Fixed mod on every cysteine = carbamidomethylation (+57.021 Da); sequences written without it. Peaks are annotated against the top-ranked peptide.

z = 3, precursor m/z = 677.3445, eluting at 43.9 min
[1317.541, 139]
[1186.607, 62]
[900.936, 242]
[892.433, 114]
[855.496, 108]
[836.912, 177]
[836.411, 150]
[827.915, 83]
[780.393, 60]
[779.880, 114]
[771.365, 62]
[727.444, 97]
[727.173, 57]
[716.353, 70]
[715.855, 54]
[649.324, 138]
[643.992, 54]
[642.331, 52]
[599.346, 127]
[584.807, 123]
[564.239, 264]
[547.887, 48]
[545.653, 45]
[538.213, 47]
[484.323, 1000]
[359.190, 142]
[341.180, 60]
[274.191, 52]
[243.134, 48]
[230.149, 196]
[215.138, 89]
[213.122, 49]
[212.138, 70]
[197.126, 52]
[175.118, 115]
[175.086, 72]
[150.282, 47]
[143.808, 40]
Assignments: 484.32: y4, 900.94: y14++, 230.15: b2, 836.91: y13++ 13C, 836.41: y13++, 359.19: b3, 649.32: y10-H2O++, 599.35: y5, 584.81: y9-H2O++, 175.12: y1, 779.88: y12++, 892.43: y14-NH3++, 855.50: y7, 727.44: y6, 215.14: internal-EI-CO, 827.92: y13-NH3++, 212.14: b2-H2O, 716.35: b11++, 1186.61: y9, 771.37: y12-NH3++, 341.18: b3-H2O, 274.19: y2, 213.12: b2-NH3, 243.13: internal-EI
Best match: TKEIENEW[Oxidation]EQKDPLVR, probability 70% / anything else, probability 30%
Observed mass: 2029.012 Da

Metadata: The sample was prepared from Bacillus atrophaeus ATCC 9372. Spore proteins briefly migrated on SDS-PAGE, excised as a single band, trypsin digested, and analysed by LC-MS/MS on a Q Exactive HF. The sample: strain: ATCC 9372; material: spores; extract: SDS-PAGE single band, trypsin digest. The sample was digested using trypsin. Acquisition instrument: Q Exactive HF.